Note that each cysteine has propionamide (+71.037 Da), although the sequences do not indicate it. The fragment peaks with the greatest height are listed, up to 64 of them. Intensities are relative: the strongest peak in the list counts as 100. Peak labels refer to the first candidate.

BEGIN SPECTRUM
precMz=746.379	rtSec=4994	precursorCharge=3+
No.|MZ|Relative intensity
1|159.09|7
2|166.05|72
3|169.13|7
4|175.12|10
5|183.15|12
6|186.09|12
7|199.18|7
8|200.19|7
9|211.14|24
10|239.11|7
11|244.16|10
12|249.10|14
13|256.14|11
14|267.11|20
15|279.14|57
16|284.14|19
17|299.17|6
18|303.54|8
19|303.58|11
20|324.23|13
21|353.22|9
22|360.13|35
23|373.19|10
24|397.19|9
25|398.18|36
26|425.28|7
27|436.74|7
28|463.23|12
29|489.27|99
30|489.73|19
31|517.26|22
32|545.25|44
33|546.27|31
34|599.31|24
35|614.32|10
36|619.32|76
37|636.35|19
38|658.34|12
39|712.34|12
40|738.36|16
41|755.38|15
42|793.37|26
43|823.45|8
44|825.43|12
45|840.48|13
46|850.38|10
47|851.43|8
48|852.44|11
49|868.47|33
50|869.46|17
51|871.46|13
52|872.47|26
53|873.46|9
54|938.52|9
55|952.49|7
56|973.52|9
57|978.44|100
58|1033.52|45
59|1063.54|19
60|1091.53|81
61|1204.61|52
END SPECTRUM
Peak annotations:
| m/z | ion |
|---|---|
| 166.05 | y1 +M(ox) |
| 279.14 | y2 +L |
| 489.27 | y4 +PL |
| 636.35 | y5 +F |
| 1033.52 | y8 +PWN |
| 267.11 | b2 +HE |
| 463.23 | b4 +PV |
| 619.32 | b6 +GV |
| 793.37 | b7 +C |
| 397.19 | b7++ |
| 850.38 | b8 +G |
| 978.44 | b9 +Q |
| 489.73 | b9++ |
| 1091.53 | b10 +I |
| 546.27 | b10++ |
| 1204.61 | b11 +I |
| 425.28 | y4-CH4SO |
| 872.47 | y7-CH4SO |
| 249.10 | b2-H2O |
| 239.11 | a2 |
| 183.15 | int(IP-CO) |
| 186.09 | int(GQ) |
| 211.14 | int(IP) |
| 256.14 | int(PW-CO) |
| 284.14 | int(PW) |
| 299.17 | int(GQI) |
| 324.23 | int(IIP) |
| 353.22 | int(PVGV) |
| 360.13 | int(CGQ) |
| 398.18 | int(PWN) |
| 545.25 | int(PWNF) |
| 159.09 | immonium W |
Putative peptide: HEPVGVCGQIIPWNFPLLM(ox)
Match probability: 99%
Mods: oxidation on M19; Formula: C104H157N25O26S2; Monoisotopic mass: 2236.1173 Da; Matched intensity: 74%; Bond coverage: 12 of 18; Order taken from the database: H1-E2, P3-V4, G5-V6, P12-N14, P16-L17

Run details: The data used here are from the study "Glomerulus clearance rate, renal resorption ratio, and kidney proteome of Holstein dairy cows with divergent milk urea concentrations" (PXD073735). The biological source of the sample is Bos taurus. Experimental condition: strain: German Holstein; material: kidney cortex and medulla; medium: total mixed ration, 15% crude protein. Digestion: trypsin. The measurements were made on Q Exactive HF.